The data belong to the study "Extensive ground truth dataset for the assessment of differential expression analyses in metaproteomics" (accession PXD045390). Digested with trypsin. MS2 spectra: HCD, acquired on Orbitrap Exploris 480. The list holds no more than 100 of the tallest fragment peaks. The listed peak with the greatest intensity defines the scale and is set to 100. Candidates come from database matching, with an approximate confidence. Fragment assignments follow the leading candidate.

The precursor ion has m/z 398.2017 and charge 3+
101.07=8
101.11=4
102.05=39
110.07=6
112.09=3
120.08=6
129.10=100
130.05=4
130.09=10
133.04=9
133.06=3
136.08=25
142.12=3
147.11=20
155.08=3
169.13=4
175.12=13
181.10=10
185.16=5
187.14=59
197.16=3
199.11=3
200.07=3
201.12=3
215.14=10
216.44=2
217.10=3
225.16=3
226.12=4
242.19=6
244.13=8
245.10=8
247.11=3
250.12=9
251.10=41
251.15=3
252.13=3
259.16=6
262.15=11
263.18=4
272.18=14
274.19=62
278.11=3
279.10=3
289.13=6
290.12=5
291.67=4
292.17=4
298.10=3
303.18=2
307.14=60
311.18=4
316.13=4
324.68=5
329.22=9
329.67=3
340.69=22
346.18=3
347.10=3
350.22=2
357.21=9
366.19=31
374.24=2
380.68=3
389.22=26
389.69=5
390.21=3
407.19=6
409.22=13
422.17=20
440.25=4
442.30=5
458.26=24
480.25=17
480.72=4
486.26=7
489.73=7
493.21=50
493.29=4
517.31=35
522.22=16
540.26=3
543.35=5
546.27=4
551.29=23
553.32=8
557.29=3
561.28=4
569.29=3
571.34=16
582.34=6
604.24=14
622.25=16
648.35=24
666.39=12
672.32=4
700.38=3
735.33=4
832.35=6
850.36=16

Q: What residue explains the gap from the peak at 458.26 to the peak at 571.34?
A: The interval measures 113.08 and matches leucine or isoleucine (L/I), residue mass 113.08.

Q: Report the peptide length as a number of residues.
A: Length: 10 residues.

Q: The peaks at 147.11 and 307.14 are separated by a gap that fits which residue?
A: Peak-to-peak difference 160.03; matches cysteine (C) with carbamidomethylation, residue mass 160.03.

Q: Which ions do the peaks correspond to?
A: y1 (147.11), y2 (307.14), y3 (422.17), y4 (493.21), y4^2 (247.11), y5 (622.25), y6 (735.33), y7 (850.36), y8^2 (489.73), y9^2 (546.27), b2 (215.14), b4 (458.26), b5 (571.34), b6 (700.38), y1-H2O (129.10), y1-NH3 (130.09), y2-H2O (289.13), y2-NH3 (290.12), y5-H2O (604.24), y7-H2O (832.35), y8-H2O^2 (480.72), b4-H2O (440.25), a2 (187.14), a5 (543.35), ADC[Carbamidomethyl] internal (347.10), LKD internal (357.21), KDIE internal (486.26), immonium K (101.11), immonium E (102.05), immonium C(cam) (133.04)

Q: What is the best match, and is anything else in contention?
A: TLKDIEADC[Carbamidomethyl]K
Probability correct: 99%
Alternatives: none in contention
Probably mixed in: M[Oxidation]PAAFSR (2+, m/z 398.19): y1 (175.12), b2 (245.10), y2 (262.15), b3 (316.13), y3 (409.22), y4 (480.25), y5 (551.29), y6 (648.35)